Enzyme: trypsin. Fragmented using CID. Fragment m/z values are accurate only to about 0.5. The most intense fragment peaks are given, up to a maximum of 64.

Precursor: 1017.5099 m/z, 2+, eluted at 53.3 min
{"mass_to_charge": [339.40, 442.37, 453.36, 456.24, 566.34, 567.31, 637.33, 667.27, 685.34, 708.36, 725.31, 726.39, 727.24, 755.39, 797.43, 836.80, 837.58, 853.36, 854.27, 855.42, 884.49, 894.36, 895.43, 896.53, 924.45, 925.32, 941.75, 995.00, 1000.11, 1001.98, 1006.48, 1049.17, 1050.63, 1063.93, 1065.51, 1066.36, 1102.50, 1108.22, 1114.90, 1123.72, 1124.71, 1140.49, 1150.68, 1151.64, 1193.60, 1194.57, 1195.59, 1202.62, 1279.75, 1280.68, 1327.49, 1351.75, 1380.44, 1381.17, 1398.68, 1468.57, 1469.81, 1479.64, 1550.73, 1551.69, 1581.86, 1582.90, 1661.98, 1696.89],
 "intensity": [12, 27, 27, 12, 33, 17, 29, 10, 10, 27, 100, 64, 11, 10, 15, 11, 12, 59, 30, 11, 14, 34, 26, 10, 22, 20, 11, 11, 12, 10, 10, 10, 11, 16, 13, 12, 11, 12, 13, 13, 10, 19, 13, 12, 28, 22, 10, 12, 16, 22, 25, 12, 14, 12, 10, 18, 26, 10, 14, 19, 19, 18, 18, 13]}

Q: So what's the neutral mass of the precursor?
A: 2033.005 Da, which is the difference m/z − 1.00728 multiplied by 2.

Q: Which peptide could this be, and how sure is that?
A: {"LEAAVAEAEQQGEAALNDAK[Label:13C(6)]": 0.99}

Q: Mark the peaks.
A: y3 at 339.40; y4 at 453.36; a5 at 456.24; y5 at 566.34; y6 at 637.33; y7 at 708.36; b8 at 755.39; y8 at 837.58; b9 at 884.49; y9 at 894.36; b11 at 1140.49; y11 at 1150.68; y11 isotope at 1151.64; y12 at 1279.75; b15 at 1468.57; y14 at 1479.64; y15 at 1550.73; b16 at 1581.86; b16 isotope at 1582.90

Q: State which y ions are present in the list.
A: y3, y4, y5, y6, y7, y8, y9, y11, y12, y14 and y15.

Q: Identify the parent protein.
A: Keratin, type II cuticular Hb4 (Krt84, Q99M73), residues 413 to 432.

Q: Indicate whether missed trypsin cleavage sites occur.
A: None were missed.